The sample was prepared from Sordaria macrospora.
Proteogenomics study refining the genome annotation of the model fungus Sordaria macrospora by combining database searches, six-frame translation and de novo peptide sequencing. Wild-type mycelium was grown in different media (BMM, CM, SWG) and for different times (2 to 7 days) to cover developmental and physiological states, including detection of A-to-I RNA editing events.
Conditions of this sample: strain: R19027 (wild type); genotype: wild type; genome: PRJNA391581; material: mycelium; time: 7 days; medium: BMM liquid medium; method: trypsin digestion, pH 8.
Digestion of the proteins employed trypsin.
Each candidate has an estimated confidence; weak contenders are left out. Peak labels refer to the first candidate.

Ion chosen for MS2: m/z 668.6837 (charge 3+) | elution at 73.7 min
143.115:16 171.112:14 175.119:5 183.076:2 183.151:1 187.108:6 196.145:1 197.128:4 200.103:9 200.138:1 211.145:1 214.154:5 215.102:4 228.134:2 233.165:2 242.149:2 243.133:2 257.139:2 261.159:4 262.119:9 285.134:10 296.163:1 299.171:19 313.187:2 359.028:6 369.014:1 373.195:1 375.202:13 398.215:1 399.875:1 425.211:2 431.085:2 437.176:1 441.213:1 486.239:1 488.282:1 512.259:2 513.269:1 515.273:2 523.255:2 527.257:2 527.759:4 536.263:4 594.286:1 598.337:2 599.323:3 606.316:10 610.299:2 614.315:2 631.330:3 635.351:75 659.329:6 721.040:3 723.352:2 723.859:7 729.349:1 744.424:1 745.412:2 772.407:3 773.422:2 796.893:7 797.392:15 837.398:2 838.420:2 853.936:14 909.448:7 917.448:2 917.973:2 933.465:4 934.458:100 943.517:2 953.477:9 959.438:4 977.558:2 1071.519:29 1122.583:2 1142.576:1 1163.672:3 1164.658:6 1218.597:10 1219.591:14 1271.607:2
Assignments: y1 = 175.119, y3 = 425.211, y5 = 635.351, y7 = 837.398, y8 = 934.458, y9 = 1071.519, y9++ = 536.263, y10 = 1218.597, y12++ = 723.352, y13++ = 796.893, b2 = 171.112, b3 = 299.171, y9-H2O++ = 527.257, a2 = 143.115, internal AQ = 200.103, internal NI-CO = 200.138, internal PI = 211.145, internal QL-CO = 214.154, internal NI = 228.134, internal LF-CO = 233.165, internal QL = 242.149, internal FH-CO = 257.139, internal LF = 261.159, internal FN = 262.119, internal FH = 285.134, internal AQL = 313.187, internal LFN = 375.202, internal IFH = 398.215, internal HPSD = 437.176, internal LFNI = 488.282, internal NIFH = 512.259, y10 13C = 1219.591
Leading candidate: VAQLFNIFHPSDPISYR [high, 99%]
Modifications: none | Formula: C94H138N24O25 | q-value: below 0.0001 | Taxon: Sordaria macrospora | Observed mass: 2003.029 Da